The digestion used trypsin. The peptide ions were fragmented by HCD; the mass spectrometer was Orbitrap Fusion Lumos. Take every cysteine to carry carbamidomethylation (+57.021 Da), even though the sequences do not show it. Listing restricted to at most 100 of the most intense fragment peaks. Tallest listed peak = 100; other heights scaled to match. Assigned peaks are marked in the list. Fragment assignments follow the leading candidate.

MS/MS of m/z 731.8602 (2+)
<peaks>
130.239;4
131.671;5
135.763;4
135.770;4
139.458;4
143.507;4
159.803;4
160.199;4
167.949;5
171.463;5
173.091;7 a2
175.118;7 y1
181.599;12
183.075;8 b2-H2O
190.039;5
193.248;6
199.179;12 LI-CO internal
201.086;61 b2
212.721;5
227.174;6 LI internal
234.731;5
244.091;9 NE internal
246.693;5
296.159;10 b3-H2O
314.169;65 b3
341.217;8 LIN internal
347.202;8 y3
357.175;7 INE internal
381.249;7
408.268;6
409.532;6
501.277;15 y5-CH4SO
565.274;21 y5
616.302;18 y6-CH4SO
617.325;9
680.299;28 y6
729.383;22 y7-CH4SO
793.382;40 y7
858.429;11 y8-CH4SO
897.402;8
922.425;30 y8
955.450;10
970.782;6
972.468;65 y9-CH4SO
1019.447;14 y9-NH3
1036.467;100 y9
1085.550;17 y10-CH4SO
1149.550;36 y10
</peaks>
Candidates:
1) EALINELDAM(ox)TAR (prob. 99%)
Modified residues: oxidation on M10
Elemental formula: C60H103N17O23S
Calculated mass: 1461.7133 Da
Precursor mass error: -5.1 ppm
Intensity explained: 83%
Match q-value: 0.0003
Observed mass: 1461.706 Da
Order not shown by the fragments: E1-A2, A9-M10, T11-A12